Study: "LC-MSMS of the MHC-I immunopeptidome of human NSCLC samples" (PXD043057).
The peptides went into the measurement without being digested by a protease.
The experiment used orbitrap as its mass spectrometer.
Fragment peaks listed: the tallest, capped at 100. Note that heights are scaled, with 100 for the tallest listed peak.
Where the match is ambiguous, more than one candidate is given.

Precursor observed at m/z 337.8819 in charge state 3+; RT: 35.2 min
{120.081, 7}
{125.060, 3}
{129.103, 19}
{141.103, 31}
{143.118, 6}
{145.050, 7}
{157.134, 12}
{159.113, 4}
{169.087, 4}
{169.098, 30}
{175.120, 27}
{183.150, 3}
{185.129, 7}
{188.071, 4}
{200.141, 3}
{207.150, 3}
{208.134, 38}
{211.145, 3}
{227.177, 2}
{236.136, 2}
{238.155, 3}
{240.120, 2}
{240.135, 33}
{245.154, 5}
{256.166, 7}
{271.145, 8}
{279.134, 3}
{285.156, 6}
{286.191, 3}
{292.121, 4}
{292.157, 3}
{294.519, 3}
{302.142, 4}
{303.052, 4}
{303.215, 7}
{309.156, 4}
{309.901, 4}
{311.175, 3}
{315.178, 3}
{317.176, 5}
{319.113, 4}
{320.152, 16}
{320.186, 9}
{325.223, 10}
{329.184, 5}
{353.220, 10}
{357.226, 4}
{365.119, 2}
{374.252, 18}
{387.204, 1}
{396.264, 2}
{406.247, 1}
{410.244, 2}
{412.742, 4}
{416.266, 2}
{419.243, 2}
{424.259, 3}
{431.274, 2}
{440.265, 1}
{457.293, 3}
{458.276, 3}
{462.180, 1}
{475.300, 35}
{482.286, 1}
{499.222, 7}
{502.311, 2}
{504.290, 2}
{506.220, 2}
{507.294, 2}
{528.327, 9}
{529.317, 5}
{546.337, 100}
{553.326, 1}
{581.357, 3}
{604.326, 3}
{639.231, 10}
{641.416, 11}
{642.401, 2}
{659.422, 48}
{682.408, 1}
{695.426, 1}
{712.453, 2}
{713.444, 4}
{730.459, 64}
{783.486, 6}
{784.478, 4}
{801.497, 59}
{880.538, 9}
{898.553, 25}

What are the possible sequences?
IPAAIATAKR
Conf.: 99%

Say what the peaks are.
141.10 [int(PA-CO)], 157.13 [int(AI-CO)], 169.10 [int(PA)], 175.12 [y1+], 183.15 [a2+], 185.13 [int(AI)], 200.14 [int(AK)], 211.15 [b2+], 238.16 [y4++], 240.14 [int(PAA)], 256.17 [int(AAI)], 286.19 [y2-NH3+], 303.22 [y2+], 325.22 [a4+], 353.22 [b4+], 357.23 [y3-NH3+], 374.25 [y3+], 424.26 [int(PAAIA)], 457.29 [y4-H2O+], 458.28 [y4-NH3+], 475.30 [y4+], 528.33 [y5-H2O+], 546.34 [y5+], 641.42 [y6-H2O+], 642.40 [y6-NH3+], 659.42 [y6+], 712.45 [y7-H2O+], 730.46 [y7+], 783.49 [y8-H2O+], 801.50 [y8+], 880.54 [y9-H2O+], 898.55 [y9+]